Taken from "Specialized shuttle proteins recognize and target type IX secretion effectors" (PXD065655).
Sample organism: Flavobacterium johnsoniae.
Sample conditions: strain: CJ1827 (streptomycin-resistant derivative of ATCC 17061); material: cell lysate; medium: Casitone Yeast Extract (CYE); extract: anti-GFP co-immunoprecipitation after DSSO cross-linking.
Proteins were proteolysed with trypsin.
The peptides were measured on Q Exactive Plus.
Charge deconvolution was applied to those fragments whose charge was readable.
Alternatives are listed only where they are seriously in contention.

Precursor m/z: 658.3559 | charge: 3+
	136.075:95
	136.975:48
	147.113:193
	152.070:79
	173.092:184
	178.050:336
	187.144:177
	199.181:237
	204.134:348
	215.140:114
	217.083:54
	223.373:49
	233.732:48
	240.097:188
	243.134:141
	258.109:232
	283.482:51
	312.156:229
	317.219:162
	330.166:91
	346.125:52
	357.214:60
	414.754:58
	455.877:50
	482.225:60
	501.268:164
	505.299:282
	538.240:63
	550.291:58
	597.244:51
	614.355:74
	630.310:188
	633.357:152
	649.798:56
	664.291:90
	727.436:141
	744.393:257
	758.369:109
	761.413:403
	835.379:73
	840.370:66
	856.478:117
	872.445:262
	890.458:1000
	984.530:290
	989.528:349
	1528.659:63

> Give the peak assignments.
147.113 -> y1, 187.144 -> internal TL-CO, 199.181 -> a2, 204.134 -> y2, 215.140 -> internal TL, 240.097 -> internal EQ-H2O, 243.134 -> internal IE, 258.109 -> internal EQ, 312.156 -> internal SIE-H2O, 317.219 -> y3, 330.166 -> internal SIE, 357.214 -> internal LKN(+0.98), 505.299 -> y5, 550.291 -> y10-H2O++, 614.355 -> b6, 633.357 -> y6, 727.436 -> b7, 744.393 -> y7-NH3, 761.413 -> y7, 856.478 -> b8, 872.445 -> y8-H2O, 890.458 -> y8, 984.530 -> b9, 989.528 -> y9

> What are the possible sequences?
  ILKN(+0.98)GSIEQVEQQSTLGK | probable

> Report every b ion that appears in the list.
b6, b7, b8 and b9.